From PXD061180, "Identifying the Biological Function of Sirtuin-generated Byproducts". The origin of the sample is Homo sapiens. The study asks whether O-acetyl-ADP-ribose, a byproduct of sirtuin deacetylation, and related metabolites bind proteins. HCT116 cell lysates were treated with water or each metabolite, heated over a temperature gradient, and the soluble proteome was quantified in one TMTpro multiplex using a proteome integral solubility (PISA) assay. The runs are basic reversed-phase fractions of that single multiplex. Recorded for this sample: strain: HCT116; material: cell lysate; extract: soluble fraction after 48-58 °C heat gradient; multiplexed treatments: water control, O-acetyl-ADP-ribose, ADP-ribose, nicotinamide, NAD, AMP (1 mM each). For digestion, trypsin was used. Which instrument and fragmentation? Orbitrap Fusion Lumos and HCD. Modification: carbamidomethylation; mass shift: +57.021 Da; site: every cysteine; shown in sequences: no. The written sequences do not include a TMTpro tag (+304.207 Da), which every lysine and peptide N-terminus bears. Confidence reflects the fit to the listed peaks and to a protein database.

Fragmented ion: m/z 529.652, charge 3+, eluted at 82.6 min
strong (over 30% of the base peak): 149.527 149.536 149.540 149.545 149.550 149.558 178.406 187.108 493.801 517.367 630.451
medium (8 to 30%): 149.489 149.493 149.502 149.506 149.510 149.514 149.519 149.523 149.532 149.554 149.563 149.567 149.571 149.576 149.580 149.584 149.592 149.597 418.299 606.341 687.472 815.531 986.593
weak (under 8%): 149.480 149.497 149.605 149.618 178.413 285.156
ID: LVIGQNGILSTPA
Certainty: 99%
PTMs: only the fixed ones; Backbone bonds with an ion: 7 of 12; From protein: Phosphoglucomutase-1 (PGM1, P36871); Observed mass: 1585.934 Da; Specificity: one end was not made by the enzyme; Order taken from the database: N6-G7, I8-T11, P12-A13
Labelled peaks:
187.108	y2
285.156	internal NGI
418.299	b1
517.367	b2
630.451	b3
687.472	b4
815.531	b5
986.593	b7